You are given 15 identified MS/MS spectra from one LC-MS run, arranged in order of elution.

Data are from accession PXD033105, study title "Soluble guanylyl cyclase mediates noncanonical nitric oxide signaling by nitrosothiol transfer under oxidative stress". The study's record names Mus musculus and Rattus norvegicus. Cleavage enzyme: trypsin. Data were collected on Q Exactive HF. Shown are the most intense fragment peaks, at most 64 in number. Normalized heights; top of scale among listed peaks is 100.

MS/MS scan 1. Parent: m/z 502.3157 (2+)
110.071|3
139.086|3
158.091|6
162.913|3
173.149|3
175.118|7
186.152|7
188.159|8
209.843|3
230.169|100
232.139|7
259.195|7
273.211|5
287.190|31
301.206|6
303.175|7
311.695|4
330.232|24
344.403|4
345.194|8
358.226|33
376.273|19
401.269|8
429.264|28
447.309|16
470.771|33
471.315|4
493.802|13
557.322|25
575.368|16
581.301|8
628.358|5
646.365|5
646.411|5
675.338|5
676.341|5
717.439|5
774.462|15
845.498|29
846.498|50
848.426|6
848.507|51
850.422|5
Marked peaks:
376.273 y1 +K[+229.1629]
447.309 y2 +A
717.439 y6
287.190 b1 +[+229.1629]-G
557.322 b5
628.358 b6 +A
259.195 a1
493.802 precursor-17^2
230.169 cleaved tag
Best candidate: [+229.1629]-GGGGVAK[+229.1629] (0.85); alternatively something unlisted (0.15)
Theoretical neutral mass: 1002.6228 Da
Source protein: ER membrane associated RNA degradation (Ermard, A0A2I3BPX2)
Order not fixed by the main ion series: G2-V5

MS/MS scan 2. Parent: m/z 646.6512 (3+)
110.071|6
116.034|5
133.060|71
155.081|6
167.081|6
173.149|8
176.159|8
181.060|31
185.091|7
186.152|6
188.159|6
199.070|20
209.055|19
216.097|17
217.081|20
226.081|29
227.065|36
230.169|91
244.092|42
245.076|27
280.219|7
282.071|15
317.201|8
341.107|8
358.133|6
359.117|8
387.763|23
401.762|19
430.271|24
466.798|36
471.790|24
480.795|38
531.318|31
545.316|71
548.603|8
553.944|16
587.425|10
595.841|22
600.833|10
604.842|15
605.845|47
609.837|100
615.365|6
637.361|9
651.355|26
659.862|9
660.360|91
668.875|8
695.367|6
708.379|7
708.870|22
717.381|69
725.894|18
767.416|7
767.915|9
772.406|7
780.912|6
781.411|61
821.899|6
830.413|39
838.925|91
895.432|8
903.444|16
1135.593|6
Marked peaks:
133.060 y1 +N
587.425 b1 +[+229.1629]-K[+229.1629]
401.762 b3^2 +NT
430.271 b4^2 +G
480.795 b5^2 +T
545.316 b6^2 +E
609.837 b7^2 +E
660.360 b8^2 +T
717.381 b9^2 +N
781.411 b10^2 +Q
838.925 b11^2 +D
903.444 b12^2 +E
116.034 y1-17
244.092 y2-18
245.076 y2-17
359.117 y3-18
471.790 b5-18^2
600.833 b7-18^2
651.355 b8-18^2
708.379 b9-18^2
708.870 b9-17^2
772.406 b10-18^2
830.413 b11-17^2
216.097 internal NT
358.133 internal NQD
230.169 cleaved tag
Best candidate: [+229.1629]-K[+229.1629]NTGTEETNQDEN (0.99)
Theoretical neutral mass: 1936.9380 Da
Source protein: Guanylate cyclase soluble subunit beta-1 (Gucy1b1, P20595)
Order not fixed by the main ion series: N2-T3

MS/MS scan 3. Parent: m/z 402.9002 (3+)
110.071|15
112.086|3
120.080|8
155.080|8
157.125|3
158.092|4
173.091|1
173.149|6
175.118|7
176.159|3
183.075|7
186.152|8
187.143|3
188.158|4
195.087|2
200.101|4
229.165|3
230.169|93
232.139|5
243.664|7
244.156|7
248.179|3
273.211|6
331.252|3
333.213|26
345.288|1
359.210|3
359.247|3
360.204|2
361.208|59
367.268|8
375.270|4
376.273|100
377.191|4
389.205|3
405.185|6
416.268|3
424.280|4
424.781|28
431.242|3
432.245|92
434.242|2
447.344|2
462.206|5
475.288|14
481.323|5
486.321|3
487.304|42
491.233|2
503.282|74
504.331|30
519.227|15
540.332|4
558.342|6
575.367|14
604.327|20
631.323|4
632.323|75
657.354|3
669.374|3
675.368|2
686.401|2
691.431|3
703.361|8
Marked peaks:
376.273 y1 +K[+229.1629]
504.331 y2 +Q
575.367 y3 +A
361.208 b1 +[+229.1629]-M
432.245 b2 +A
503.282 b3 +A
632.323 b4 +E
703.361 b5 +A
359.247 y1-17
486.321 y2-18
487.304 y2-17
244.156 y2-17^2
558.342 y3-17
686.401 y4-18
333.213 a1
475.288 a3
604.327 a4
675.368 a5
200.101 internal AQ
230.169 cleaved tag
Best candidate: [+229.1629]-MAAEAQK[+229.1629] (0.99)
Theoretical neutral mass: 1205.6844 Da
Order not fixed by the main ion series: none

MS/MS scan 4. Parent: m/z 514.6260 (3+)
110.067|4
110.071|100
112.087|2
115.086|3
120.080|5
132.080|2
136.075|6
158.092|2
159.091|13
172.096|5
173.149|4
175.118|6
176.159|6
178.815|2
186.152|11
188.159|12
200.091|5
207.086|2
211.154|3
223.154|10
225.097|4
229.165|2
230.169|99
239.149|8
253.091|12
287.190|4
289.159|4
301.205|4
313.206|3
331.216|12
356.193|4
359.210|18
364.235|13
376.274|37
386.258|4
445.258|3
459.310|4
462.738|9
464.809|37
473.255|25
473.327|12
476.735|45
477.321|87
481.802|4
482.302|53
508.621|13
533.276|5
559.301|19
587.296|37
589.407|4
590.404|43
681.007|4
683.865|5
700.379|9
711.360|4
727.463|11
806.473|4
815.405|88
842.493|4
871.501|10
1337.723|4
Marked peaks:
376.274 y1 +K[+229.1629]
477.321 y2 +T
590.404 y3 +I
727.463 y4 +H
364.235 y4^2
842.493 y5 +D
359.210 b1 +[+229.1629]-E
473.255 b2 +N
587.296 b3 +N
700.379 b4 +I
815.405 b5 +D
476.735 b6^2 +H
533.276 b7^2 +I
459.310 y2-18
287.190 y3-17^2
331.216 a1
445.258 a2
559.301 a3
508.621 precursor-18^3
225.097 internal DH-28
253.091 internal DH
110.071 immonium H
230.169 cleaved tag
Best candidate: [+229.1629]-ENNIDHITK[+229.1629] (0.99)
Theoretical neutral mass: 1540.8615 Da
Source protein: Acyl-CoA-binding domain-containing protein 6 (Acbd6, Q5RJK8)
Order not fixed by the main ion series: none

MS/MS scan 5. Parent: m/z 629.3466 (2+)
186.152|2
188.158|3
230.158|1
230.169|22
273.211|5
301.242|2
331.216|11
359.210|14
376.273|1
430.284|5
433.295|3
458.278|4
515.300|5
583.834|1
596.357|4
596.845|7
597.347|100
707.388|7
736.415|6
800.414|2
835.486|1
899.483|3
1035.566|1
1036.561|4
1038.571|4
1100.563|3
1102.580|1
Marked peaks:
376.273 y1 +K[+229.1629]
433.295 y2 +G
596.357 y3 +Y
800.414 y5 +GM[+15.9949]
899.483 y6 +V
359.210 b1 +[+229.1629]-E
458.278 b2 +V
515.300 b3 +G
736.415 y5-64
835.486 y6-64
331.216 a1
430.284 a2
597.347 precursor-64^2
230.169 cleaved tag
Best candidate: [+229.1629]-EVGM[+15.9949]YGK[+229.1629] (0.99)
Theoretical neutral mass: 1256.6841 Da
Order not fixed by the main ion series: none

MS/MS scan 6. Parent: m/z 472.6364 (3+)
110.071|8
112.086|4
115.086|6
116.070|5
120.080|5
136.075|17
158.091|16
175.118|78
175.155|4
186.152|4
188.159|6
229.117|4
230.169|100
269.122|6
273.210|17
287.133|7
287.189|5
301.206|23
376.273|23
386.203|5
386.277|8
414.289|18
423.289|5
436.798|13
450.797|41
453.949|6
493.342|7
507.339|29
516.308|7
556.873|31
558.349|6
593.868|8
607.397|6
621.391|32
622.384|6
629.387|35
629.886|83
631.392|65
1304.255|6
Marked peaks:
175.118 y1 +R
516.308 y4 +IVE
558.349 y7^2 +LK[+229.1629]E
301.206 b1 +[+229.1629]-A
414.289 b2 +L
386.277 b3^2 +K[+229.1629]
450.797 b4^2 +E
507.339 b5^2 +I
556.873 b6^2 +V
621.391 b7^2 +E
158.091 y1-17
287.133 y2-17
386.203 y3-17
273.210 a1
229.117 internal VE
112.086 immonium R-17
230.169 cleaved tag
Best candidate: [+229.1629]-ALK[+229.1629]EIVER (0.99)
Theoretical neutral mass: 1414.8913 Da
Order not fixed by the main ion series: none

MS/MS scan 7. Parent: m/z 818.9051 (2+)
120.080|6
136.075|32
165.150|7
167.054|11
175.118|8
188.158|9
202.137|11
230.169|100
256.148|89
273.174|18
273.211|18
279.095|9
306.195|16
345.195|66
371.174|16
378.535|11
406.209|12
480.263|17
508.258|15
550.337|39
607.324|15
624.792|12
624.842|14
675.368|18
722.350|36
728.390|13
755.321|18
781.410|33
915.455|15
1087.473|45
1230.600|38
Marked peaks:
550.337 y3 +SSK[+229.1629]
915.455 y6 +YSD
345.195 b1 +[+229.1629]-D
508.258 b2 +Y
607.324 b3 +V
722.350 b4 +D
1087.473 b7 +YSD
480.263 a2
136.075 immonium Y
230.169 cleaved tag
Best candidate: [+229.1629]-DYVDYSDSSK[+229.1629] (0.99)
Theoretical neutral mass: 1635.8034 Da
Source protein: H/ACA ribonucleoprotein complex subunit DKC1 (Dkc1, P40615)
Order not fixed by the main ion series: Y5-D7, S8-K10

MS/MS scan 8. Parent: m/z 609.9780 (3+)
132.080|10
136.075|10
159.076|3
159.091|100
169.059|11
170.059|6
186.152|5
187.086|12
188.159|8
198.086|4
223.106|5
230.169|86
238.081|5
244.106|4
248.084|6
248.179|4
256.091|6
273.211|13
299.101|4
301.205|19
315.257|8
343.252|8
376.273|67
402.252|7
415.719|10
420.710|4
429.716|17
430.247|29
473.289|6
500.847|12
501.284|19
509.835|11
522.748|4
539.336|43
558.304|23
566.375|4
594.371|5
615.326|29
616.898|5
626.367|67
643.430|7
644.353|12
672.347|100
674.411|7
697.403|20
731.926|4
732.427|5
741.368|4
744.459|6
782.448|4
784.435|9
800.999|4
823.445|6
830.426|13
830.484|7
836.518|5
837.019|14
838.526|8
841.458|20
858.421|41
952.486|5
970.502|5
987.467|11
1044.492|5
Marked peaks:
376.273 y1 +K[+229.1629]
539.336 y2 +Y
626.367 y3 +S
697.403 y4 +A
784.435 y5 +S
841.458 y6 +G
970.502 y7 +E
301.205 b1 +[+229.1629]-A
430.247 b2 +E
501.284 b3 +A
558.304 b4 +G
615.326 b5 +G
672.347 b6 +G
858.421 b7 +W
987.467 b8 +E
1044.492 b9 +G
823.445 y6-18
952.486 y7-18
273.211 a1
402.252 a2
473.289 a3
644.353 a6
830.426 a7
159.076 internal SA
244.106 internal GW
136.075 immonium Y
159.091 immonium W
230.169 cleaved tag
Best candidate: [+229.1629]-AEAGGGWEGSASYK[+229.1629] (0.99)
Theoretical neutral mass: 1826.9205 Da
Order not fixed by the main ion series: none

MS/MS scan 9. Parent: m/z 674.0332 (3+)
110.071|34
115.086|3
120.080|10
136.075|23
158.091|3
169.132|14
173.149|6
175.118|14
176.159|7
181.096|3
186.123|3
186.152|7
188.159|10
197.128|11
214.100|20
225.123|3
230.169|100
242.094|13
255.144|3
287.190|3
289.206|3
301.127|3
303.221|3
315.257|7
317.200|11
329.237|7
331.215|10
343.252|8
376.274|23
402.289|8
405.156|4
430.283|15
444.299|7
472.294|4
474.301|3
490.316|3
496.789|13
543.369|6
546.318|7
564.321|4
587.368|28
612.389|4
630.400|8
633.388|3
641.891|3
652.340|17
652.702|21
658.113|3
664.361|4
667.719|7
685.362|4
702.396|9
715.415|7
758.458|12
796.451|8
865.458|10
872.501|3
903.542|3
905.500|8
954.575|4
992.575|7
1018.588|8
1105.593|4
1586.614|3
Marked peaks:
376.274 y1 +K[+229.1629]
490.316 y2 +N
587.368 y3 +P
702.396 y4 +D
865.458 y5 +Y
317.200 b1 +[+229.1629]-S
430.283 b2 +L
543.369 b3 +L
630.400 b4 +S
758.458 b5 +Q
905.500 b6 +M[+15.9949]
612.389 b4-18
954.575 b7-64
289.206 a1
402.289 a2
652.702 precursor-64^3
110.071 immonium H
136.075 immonium Y
230.169 cleaved tag
Best candidate: [+229.1629]-SLLSQM[+15.9949]LHYDPNK[+229.1629] (0.99)
Theoretical neutral mass: 2019.0865 Da
Order not fixed by the main ion series: L7-H8

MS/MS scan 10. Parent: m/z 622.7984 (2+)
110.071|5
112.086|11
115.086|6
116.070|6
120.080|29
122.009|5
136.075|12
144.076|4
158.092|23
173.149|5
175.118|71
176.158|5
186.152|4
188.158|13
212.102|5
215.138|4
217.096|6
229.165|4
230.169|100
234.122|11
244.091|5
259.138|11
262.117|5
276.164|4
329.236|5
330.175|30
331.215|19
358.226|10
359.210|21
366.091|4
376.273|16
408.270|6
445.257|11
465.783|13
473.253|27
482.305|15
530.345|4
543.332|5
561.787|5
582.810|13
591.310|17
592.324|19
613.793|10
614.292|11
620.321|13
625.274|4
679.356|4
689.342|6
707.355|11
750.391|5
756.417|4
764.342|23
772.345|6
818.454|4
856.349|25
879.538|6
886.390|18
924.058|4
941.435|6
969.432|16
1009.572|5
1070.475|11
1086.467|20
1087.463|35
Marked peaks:
175.118 y1 +R
276.164 y2 +T
625.274 y5 +SC[+45.9877]L
772.345 y6 +F
886.390 y7 +N
359.210 b1 +[+229.1629]-E
473.253 b2 +N
620.321 b3 +F
707.355 b4 +S
856.349 b5 +C[+45.9877]
969.432 b6 +L
1070.475 b7 +T
158.092 y1-17
259.138 y2-17
689.342 b4-18
331.215 a1
445.257 a2
592.324 a3
679.356 a4
941.435 a6
613.793 precursor-18^2
614.292 precursor-17^2
215.138 internal LT
234.122 internal NF-28
262.117 internal NF
112.086 immonium R-17
120.080 immonium F
230.169 cleaved tag
Best candidate: [+229.1629]-ENFSC[+45.9877]LTR (0.99)
Theoretical neutral mass: 1243.5892 Da
Order not fixed by the main ion series: none

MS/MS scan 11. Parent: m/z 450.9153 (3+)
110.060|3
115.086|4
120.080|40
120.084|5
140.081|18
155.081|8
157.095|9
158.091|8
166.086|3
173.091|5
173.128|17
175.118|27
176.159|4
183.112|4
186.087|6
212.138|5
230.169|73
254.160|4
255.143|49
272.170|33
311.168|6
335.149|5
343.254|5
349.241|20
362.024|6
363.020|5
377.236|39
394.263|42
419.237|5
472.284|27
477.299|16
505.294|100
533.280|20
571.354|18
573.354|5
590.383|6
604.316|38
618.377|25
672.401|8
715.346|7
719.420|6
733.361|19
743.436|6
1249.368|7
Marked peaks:
175.118 y1 +R
272.170 y2 +P
419.237 y3 +F
533.280 y4 +N
604.316 y5 +A
733.361 y6 +E
377.236 b1 +[+229.1629]-F
505.294 b2 +Q
618.377 b3 +I
158.091 y1-17
254.160 y2-18
255.143 y2-17
715.346 y6-18
349.241 a1
477.299 a2
590.383 a3
186.087 internal AN
120.080 immonium F
230.169 cleaved tag
Best candidate: [+229.1629]-FQIEANFPR (0.99)
Theoretical neutral mass: 1349.7295 Da
Order not fixed by the main ion series: none

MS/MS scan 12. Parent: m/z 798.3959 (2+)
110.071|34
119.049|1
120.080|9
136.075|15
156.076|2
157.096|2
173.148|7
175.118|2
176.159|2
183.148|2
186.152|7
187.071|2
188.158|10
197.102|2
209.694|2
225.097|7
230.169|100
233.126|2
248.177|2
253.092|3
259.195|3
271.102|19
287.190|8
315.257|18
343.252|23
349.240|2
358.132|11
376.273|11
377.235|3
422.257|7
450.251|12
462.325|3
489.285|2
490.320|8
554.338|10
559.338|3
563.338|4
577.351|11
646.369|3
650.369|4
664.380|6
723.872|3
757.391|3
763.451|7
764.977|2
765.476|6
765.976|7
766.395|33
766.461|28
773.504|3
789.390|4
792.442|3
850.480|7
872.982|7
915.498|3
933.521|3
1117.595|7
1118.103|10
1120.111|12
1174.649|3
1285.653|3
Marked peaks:
271.102 y2 +HD
358.132 y3 +S
343.252 b1 +[+229.1629]-I
490.320 b2 +F
577.351 b3 +S
664.380 b4 +S
763.451 b5 +V
850.480 b6 +S
253.092 y2-18
559.338 b3-18
646.369 b4-18
933.521 b7-64
315.257 a1
462.325 a2
766.395 precursor-64^2
789.390 precursor-18^2
110.071 immonium H
120.080 immonium F
230.169 cleaved tag
Best candidate: [+229.1629]-IFSSVSM[+15.9949]QLSHD (0.99)
Theoretical neutral mass: 1594.7864 Da
Source protein: Caveolin-2 (Cav2, Q2IBC5)
Order not fixed by the main ion series: M7-L9, H11-D12

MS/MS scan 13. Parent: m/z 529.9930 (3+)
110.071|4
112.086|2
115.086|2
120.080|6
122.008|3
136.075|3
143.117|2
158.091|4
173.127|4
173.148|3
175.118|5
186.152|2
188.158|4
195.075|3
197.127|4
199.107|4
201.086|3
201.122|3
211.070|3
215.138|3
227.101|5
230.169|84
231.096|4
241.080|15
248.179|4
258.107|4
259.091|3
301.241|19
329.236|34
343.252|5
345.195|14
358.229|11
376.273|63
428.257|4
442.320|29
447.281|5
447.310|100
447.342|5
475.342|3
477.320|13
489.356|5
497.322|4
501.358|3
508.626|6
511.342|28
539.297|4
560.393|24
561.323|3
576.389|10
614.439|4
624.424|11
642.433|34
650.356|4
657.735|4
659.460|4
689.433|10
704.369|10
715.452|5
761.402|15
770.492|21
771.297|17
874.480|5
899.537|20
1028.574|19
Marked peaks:
376.273 y1 +K[+229.1629]
447.310 y2 +A
560.393 y3 +I
689.433 y4 +E
329.236 b1 +[+229.1629]-V
442.320 b2 +L
642.433 b4 +SL
770.492 b5 +Q
899.537 b6 +E
1028.574 b7 +E
511.342 b3-18
624.424 b4-18
301.241 a1
501.358 a3
614.439 a4
173.127 internal LS-28
201.122 internal LS
231.096 internal EE-28
241.080 internal EE-18
258.107 internal QE
259.091 internal EE
230.169 cleaved tag
Best candidate: [+229.1629]-VLSLQEEIAK[+229.1629] (0.99)
Theoretical neutral mass: 1586.9649 Da
Order not fixed by the main ion series: S3-L4
Probably mixed in: [+229.1629]-M[+15.9949]IAEAIPELK[+229.1629], 3+, precursor 530.31. Ions: y2 489.356, b3 561.323, y4 715.452, b5 761.402, b6 874.480

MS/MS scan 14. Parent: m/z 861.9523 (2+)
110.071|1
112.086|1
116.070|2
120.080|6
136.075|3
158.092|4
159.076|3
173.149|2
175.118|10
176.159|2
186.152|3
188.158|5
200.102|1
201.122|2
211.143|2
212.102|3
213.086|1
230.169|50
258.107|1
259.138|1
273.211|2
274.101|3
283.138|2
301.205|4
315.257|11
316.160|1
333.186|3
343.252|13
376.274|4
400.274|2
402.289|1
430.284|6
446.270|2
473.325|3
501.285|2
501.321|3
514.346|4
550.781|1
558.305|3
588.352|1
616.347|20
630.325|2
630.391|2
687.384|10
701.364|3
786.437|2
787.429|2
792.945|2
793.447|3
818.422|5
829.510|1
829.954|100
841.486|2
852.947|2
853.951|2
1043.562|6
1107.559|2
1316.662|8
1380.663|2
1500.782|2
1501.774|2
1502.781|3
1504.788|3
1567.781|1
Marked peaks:
175.118 y1 +R
333.186 y3 +GT
446.270 y4 +L
630.391 y6 +AL
1107.559 y10
1380.663 y13 +SAD
343.252 b1 +[+229.1629]-I
430.284 b2 +S
501.321 b3 +A
616.347 b4 +D
687.384 b5 +A
818.422 b6 +M
158.092 y1-17
259.138 y2-17
316.160 y3-17
841.486 y8-64
1043.562 y10-64
1316.662 y13-64
315.257 a1
402.289 a2
473.325 a3
588.352 a4
829.954 precursor-64^2
852.947 precursor-18^2
258.107 internal ADA
274.101 internal SAD
112.086 immonium R-17
230.169 cleaved tag
Best candidate: [+229.1629]-ISADAMM[+15.9949]QALLGTR (0.95)
Theoretical neutral mass: 1721.9007 Da
Order not fixed by the main ion series: M7-Q8, A9-L10, G12-T13

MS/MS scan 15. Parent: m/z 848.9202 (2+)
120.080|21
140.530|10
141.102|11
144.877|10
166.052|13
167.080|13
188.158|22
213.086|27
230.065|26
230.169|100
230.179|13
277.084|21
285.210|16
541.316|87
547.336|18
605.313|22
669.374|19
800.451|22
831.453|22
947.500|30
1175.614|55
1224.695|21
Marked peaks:
166.052 y1 +M[+15.9949]
605.313 b3 +[+229.1629]-M[+15.9949]LD
947.500 b6 +QTL
1175.614 b8 +LD
277.084 y2-18
541.316 b3-64
669.374 b4-64
230.169 cleaved tag
Best candidate: [+229.1629]-M[+15.9949]LDQTLLDLNEM[+15.9949] (0.90)
Theoretical neutral mass: 1695.8262 Da
Order not fixed by the main ion series: M1-D3, Q4-L6, L7-D8, L9-E11